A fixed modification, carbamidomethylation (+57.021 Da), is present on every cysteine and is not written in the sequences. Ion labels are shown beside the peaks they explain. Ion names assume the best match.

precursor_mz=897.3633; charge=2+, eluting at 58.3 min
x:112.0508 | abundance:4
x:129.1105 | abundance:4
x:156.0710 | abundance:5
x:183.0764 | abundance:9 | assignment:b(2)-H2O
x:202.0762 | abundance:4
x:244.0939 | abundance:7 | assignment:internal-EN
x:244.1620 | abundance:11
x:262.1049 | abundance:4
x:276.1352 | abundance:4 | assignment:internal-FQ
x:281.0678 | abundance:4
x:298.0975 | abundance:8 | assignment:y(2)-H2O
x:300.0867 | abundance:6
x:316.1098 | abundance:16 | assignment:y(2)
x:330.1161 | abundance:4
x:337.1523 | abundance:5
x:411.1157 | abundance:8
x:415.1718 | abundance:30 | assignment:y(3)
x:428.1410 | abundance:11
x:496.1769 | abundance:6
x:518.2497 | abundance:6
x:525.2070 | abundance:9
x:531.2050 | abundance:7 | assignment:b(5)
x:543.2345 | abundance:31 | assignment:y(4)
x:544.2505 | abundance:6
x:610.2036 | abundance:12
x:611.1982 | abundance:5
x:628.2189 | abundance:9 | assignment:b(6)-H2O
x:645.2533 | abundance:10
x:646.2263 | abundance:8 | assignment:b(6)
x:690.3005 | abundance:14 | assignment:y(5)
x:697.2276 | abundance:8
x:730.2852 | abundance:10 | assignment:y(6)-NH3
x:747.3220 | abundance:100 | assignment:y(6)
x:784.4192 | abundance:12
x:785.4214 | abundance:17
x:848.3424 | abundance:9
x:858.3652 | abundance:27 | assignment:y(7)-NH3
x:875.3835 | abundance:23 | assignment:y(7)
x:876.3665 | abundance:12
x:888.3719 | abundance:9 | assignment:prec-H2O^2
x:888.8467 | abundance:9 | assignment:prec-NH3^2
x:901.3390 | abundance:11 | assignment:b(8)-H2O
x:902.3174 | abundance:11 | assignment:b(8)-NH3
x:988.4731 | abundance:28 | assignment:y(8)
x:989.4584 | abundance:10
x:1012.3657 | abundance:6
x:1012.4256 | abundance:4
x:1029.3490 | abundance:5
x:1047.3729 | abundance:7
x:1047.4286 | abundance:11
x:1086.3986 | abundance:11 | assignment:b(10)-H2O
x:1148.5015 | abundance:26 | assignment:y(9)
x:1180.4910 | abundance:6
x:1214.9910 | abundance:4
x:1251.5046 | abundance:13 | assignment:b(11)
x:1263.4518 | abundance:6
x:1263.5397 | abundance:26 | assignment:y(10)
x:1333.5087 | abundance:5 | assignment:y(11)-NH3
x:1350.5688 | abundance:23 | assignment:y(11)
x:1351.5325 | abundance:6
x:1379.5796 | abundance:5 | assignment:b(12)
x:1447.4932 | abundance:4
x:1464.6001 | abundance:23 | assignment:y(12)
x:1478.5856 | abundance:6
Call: EAENSDCLQGFQVCH
Certainty: firm, 99%
Mods: only the fixed ones
Theoretical neutral mass: 1792.7145 Da
Bonds covered: 11 of 14
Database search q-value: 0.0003
Neutral mass: 1792.712 Da
Cleavage: one end was not made by the enzyme

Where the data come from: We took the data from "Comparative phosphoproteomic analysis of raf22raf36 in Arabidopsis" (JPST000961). The sample derives from Arabidopsis thaliana. Digestion of the proteins employed trypsin. The measurements were made on TripleTOF 5600.